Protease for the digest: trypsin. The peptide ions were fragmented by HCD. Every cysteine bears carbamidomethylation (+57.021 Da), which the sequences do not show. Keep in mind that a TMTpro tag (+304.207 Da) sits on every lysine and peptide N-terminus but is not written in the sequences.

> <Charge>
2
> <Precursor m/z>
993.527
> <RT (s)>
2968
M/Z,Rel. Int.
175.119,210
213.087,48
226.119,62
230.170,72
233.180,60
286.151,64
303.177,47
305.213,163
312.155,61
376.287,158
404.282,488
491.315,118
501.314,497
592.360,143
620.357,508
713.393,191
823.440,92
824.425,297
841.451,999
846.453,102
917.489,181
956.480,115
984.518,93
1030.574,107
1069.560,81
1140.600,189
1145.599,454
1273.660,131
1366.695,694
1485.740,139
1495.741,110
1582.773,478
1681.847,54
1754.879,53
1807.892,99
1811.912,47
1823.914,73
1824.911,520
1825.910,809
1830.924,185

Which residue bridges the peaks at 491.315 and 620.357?
A residue mass of 129.043, that of glutamate (E), matches the observed gap of 129.042.

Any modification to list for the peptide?
No, there is none to report.

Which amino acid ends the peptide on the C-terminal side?
Residue: arginine (R).

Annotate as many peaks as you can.
175.119 = y1, 213.087 = int PD, 226.119 = int QP, 286.151 = y2-NH3, 303.177 = y2, 305.213 = cleaved tag, 312.155 = int PDV, 376.287 = a1, 404.282 = b1, 491.315 = b2, 501.314 = y4, 592.360 = a3, 620.357 = b3, 713.393 = y6, 823.440 = y7-H2O, 824.425 = y7-NH3, 841.451 = y7, 846.453 = b5, 917.489 = b6, 956.480 = y8, 984.518 = precursor-H2O^2+, 1030.574 = b7, 1069.560 = y9, 1140.600 = y10, 1145.599 = b8, 1273.660 = b9, 1366.695 = y12, 1485.740 = b11, 1495.741 = y13, 1582.773 = y14

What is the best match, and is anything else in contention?
VSEPEAIDQPDVVQR [0.99]

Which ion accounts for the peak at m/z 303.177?
m/z 303.177 is assigned as y2, that is, the last 2 residues (QR), charge 1+.